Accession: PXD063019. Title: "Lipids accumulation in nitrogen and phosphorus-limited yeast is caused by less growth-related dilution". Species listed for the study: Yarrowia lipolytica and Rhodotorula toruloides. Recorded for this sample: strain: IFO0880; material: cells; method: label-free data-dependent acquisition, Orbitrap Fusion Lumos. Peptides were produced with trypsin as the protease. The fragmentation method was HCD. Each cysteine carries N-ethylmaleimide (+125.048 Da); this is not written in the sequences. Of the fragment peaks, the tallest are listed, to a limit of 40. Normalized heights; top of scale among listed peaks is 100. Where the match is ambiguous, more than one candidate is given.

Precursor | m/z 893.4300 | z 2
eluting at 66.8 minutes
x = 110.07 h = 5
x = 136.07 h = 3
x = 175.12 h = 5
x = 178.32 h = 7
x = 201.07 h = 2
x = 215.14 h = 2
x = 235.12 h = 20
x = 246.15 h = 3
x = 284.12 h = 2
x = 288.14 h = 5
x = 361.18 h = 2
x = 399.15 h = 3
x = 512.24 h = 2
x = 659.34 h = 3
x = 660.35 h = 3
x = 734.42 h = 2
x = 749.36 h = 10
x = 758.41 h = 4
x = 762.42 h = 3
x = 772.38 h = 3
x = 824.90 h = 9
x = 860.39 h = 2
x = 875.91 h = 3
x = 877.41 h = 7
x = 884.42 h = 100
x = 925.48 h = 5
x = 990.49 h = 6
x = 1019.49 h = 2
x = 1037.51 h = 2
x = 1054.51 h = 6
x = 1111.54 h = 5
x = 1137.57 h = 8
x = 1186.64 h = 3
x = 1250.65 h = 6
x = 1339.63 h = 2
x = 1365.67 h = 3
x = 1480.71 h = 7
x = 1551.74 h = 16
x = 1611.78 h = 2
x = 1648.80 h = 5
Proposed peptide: HPADDIFIQPFNTDR
Assignment confidence: 0.99
Formula: C80H116N22O25
Intensity explained: 78%
Order not shown by the fragments: P10-D14
Fragment annotation: y1 (175.12), y6 (749.36), y7 (877.41), y8 (990.49), y9 (1137.57), y10 (1250.65), y11 (1365.67), y12 (1480.71), y13 (1551.74), y14 (1648.80), y14^2 (824.90), b2 (235.12), b9 (1037.51), y7-NH3 (860.39), b3-H2O (288.14), b9-H2O (1019.49), precursor-H2O^2 (884.42), internal PAD (284.12), internal PADD (399.15), imm H (110.07)